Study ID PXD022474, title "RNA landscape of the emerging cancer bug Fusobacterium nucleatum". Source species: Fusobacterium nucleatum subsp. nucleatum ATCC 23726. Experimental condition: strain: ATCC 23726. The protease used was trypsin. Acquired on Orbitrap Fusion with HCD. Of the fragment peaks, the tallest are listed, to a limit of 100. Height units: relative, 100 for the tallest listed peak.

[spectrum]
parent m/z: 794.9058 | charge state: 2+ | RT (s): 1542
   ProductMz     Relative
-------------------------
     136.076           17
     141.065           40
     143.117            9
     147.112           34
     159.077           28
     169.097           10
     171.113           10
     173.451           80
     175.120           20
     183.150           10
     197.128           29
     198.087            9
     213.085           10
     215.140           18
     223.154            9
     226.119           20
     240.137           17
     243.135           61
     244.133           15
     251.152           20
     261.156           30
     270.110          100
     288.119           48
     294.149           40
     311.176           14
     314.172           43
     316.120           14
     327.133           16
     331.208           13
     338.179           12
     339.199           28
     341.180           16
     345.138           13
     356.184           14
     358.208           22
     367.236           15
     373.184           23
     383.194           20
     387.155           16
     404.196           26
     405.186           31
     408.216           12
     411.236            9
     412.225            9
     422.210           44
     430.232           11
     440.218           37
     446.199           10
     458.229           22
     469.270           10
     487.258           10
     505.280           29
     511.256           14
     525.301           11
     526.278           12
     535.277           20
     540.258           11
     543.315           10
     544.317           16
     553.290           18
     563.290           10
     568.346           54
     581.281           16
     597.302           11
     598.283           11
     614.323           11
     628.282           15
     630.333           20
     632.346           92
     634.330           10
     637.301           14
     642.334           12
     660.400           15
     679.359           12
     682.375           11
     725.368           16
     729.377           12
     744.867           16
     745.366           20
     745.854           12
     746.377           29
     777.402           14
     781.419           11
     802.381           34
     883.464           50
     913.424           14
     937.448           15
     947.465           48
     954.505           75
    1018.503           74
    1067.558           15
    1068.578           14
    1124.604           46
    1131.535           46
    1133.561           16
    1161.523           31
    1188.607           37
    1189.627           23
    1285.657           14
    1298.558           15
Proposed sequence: GTELGIASNNPIQM[+15.9949]K
Match probability: 99%
Mods: oxidation on M14
Precursor mass error: +2.8 ppm
Matched intensity: 45%
Bonds covered: 12 of 14
Protein's organism: Fusobacterium nucleatum
Measured neutral mass: 1587.797 Da
Order not fixed by the main ion series: G1-T2, P11-I12
Identified fragments: b2-H2O (141.065), y1 (147.112), b2 (159.077), b3-H2O (270.110), b3 (288.119), y2 (294.149), y3-CH4SO (358.208), b4-H2O (383.194), y3-H2O (404.196), y3-NH3 (405.186), y3 (422.210), a5 (430.232), b5-H2O (440.218), b5 (458.229), b6-H2O (553.290), y5-CH4SO (568.346), y5 (632.346), b7 (642.334), b8 (729.377), y6 (746.377), y8-CH4SO (883.464), y8 (947.465), y9-CH4SO (954.505), y9 (1018.503), y11-CH4SO (1124.604), y11 (1188.607)